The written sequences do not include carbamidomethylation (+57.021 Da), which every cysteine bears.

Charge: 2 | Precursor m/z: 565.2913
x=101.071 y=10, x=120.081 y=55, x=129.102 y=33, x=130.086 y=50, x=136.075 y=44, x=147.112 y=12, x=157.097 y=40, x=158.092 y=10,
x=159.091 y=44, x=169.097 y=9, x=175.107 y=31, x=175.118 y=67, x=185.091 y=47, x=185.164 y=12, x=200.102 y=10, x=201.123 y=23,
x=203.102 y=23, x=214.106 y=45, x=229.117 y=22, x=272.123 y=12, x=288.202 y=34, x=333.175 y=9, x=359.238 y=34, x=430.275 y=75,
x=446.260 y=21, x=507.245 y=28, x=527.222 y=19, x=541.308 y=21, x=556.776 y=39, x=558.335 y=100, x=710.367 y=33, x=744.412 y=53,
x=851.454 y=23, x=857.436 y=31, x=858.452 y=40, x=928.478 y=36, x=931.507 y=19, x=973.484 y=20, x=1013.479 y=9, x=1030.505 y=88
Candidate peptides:
#1 VGDNWQAALR: near certain, 99%
Mods: none; Elemental formula: C49H76N16O15; Calculated mass: 1128.5676 Da; Mass error: +0.4 ppm; Matched intensity: 57%; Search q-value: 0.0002
Assignments:
| m/z | ion |
|---|---|
| 101.07 | immonium Q |
| 129.10 | a2 |
| 157.10 | b2 |
| 158.09 | y1-NH3 |
| 159.09 | immonium W |
| 175.12 | y1 |
| 200.10 | internal-QA |
| 272.12 | b3 |
| 288.20 | y2 |
| 359.24 | y3 |
| 430.28 | y4 |
| 507.25 | y9-NH3++ |
| 541.31 | y5-NH3 |
| 556.78 | prec-NH3++ |
| 558.34 | y5 |
| 744.41 | y6 |
| 858.45 | y7 |
| 973.48 | y8 |
| 1013.48 | y9-NH3 |
| 1030.51 | y9 |

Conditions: Digested with trypsin. Tandem mass spectra were obtained on Q Exactive HF.